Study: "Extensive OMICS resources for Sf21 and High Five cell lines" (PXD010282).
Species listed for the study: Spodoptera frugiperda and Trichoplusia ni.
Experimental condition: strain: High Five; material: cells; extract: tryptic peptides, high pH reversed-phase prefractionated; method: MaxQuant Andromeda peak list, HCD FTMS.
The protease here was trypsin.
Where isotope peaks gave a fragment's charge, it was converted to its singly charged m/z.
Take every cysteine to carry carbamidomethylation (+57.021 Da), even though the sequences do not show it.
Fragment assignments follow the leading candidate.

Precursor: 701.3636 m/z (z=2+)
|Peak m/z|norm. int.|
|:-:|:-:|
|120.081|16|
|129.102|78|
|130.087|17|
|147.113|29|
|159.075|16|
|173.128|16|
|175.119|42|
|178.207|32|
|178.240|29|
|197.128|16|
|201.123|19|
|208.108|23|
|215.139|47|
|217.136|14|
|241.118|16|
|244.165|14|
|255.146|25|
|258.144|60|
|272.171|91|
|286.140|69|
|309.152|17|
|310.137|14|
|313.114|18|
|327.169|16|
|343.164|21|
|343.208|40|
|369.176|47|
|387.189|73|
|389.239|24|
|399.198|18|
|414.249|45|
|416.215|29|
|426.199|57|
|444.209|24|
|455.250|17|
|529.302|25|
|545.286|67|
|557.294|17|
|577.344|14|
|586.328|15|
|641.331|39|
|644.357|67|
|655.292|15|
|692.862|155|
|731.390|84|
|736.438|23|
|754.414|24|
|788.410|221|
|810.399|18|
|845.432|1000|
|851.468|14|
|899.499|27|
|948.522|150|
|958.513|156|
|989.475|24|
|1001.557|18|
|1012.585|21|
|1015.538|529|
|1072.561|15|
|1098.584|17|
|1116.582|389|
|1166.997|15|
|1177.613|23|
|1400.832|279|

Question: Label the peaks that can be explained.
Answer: [(175.119, "y1"), (272.171, "y2"), (343.208, "y3"), (414.249, "y4"), (545.286, "y5"), (644.357, "y6"), (731.390, "y7"), (788.410, "y8"), (845.432, "y9"), (958.513, "y10"), (1015.538, "y11"), (1116.582, "y12"), (286.140, "b3"), (387.189, "b4"), (444.209, "b5"), (557.294, "b6"), (255.146, "y2-NH3"), (1098.584, "y12-H2O"), (369.176, "b4-H2O"), (426.199, "b5-H2O"), (258.144, "a3"), (416.215, "a5"), (529.302, "a6"), (159.075, "int TG"), (197.128, "int IT-H2O"), (215.139, "int IT")]

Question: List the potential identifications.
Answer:
1) DGITGLGGSVMAAPR (0.99)

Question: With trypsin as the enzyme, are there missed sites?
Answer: No, none.

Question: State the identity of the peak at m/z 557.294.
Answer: That's b6 at m/z 557.294, in other words the first 6 residues (DGITGL), charge 1+.

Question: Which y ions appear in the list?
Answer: y1, y2, y3, y4, y5, y6, y7, y8, y9, y10, y11 and y12.